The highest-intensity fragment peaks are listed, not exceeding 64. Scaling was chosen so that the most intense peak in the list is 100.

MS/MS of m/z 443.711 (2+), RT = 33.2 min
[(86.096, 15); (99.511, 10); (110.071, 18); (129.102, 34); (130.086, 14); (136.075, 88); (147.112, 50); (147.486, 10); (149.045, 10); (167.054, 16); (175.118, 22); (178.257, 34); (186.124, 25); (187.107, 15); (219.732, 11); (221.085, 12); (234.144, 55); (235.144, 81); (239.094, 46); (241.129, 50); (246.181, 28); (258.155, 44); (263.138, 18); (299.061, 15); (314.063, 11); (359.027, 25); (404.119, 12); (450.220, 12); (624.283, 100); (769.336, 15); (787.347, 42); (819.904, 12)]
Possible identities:
1) VYSSTDSK (prob. 0.99)
Theoretical neutral mass: 885.4080 Da
Explained intensity: 54%
Bond coverage: 5 of 7
Neutral mass: 885.407 Da
Order not shown by the fragments: T5-D6
Fragment matches: 624.283: y6, 136.075: immonium Y, 235.144: a2, 234.144: y2, 147.112: y1, 787.347: y7, 129.102: y1-H2O, 263.138: b2, 769.336: y7-H2O, 130.086: y1-NH3, 450.220: y4

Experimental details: The protease used was trypsin. Tandem mass spectra were obtained by HCD.